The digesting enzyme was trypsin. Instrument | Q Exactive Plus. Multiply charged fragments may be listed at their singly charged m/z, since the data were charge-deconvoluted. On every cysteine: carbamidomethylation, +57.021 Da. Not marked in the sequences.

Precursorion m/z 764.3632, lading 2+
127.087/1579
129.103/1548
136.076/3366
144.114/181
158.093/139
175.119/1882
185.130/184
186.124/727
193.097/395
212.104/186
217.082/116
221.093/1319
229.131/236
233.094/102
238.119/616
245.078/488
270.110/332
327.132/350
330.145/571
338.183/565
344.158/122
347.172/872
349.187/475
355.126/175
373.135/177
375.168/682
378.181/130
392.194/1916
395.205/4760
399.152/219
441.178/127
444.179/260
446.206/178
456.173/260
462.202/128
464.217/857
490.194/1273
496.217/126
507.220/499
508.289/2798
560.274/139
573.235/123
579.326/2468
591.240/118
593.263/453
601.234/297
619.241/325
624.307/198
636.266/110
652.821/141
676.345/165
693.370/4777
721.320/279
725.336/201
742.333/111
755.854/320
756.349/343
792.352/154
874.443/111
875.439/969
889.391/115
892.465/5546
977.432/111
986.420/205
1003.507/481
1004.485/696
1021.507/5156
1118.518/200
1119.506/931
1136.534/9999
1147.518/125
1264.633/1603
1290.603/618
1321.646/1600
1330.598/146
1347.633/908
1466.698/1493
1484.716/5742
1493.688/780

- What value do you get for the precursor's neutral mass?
  From (m/z − 1.00728) × 2 we get 1526.712 Da.

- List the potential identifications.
  YGK(carb)DEQANALGYR
Chance of being right: 90%

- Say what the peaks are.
  136.076 -> imm Y, 158.093 -> y1-NH3, 175.119 -> y1, 185.130 -> AL internal, 193.097 -> a2, 217.082 -> DE-CO internal, 221.093 -> b2, 229.131 -> GK(carb) internal, 245.078 -> DE internal, 338.183 -> y2, 344.158 -> GK(carb)D internal, 355.126 -> DEQ-H2O internal, 373.135 -> DEQ internal, 375.168 -> b3-NH3, 378.181 -> y3-NH3, 392.194 -> b3, 395.205 -> y3, 490.194 -> b4-NH3, 507.220 -> b4, 508.289 -> y4, 579.326 -> y5, 619.241 -> b5-NH3, 636.266 -> b5, 676.345 -> y6-NH3, 693.370 -> y6, 755.854 -> precursor-NH3++, 875.439 -> y8-NH3, 892.465 -> y8, 1003.507 -> y9-H2O, 1004.485 -> y9-NH3, 1021.507 -> y9, 1118.518 -> y10-H2O, 1119.506 -> y10-NH3, 1136.534 -> y10, 1290.603 -> y11-NH3, 1347.633 -> y12-NH3

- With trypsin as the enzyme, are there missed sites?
  No missed sites.

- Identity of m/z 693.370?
  The ion y6 accounts for m/z 693.370: the last 6 residues (NALGYR), charge 1+.

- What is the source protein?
  YjjI family glycine radical enzyme (DA103_03335, A0A2T4Y4Z0), residues 339 to 351 (not unique: other genes encoding it, 5).